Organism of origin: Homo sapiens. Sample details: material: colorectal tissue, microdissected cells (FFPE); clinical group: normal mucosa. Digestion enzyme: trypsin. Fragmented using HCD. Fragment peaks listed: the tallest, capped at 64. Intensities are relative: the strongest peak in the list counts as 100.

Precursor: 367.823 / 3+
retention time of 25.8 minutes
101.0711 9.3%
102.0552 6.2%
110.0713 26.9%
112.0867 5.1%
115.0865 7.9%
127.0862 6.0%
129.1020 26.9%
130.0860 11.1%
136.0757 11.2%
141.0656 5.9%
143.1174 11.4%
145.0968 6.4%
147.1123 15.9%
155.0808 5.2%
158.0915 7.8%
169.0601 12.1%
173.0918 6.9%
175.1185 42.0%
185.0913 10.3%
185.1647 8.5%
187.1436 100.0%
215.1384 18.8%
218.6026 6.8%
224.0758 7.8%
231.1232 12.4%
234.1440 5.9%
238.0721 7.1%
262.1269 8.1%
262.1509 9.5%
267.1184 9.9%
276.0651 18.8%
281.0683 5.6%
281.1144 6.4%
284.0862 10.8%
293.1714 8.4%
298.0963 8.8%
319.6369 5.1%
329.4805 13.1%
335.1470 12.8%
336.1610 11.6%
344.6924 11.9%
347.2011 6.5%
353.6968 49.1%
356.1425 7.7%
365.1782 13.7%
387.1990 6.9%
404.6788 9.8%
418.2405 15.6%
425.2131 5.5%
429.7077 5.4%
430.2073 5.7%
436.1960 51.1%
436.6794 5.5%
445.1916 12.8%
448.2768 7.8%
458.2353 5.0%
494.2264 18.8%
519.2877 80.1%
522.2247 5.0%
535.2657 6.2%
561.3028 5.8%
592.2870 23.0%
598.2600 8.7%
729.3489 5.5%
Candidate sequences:
1. DPC(+57.02)HGVTC(+57.02)R: 99%
Elemental formula: C42H68N16O15S2; Matched intensity: 27%; Organism: Homo sapiens; Order taken from the database: none
Fragment matches: 110.0713 = immonium H, 112.0867 = immonium R-NH3, 158.0915 = y1-NH3+, 175.1185 = y1+, 185.0913 = a2+, 218.6026 = y3++, 329.4805 = y8+++, 335.1470 = y2+, 365.1782 = y6++, 436.1960 = y3+, 436.6794 = y7-NH3++, 445.1916 = y7++, 535.2657 = y4+, 592.2870 = y5+, 729.3489 = y6+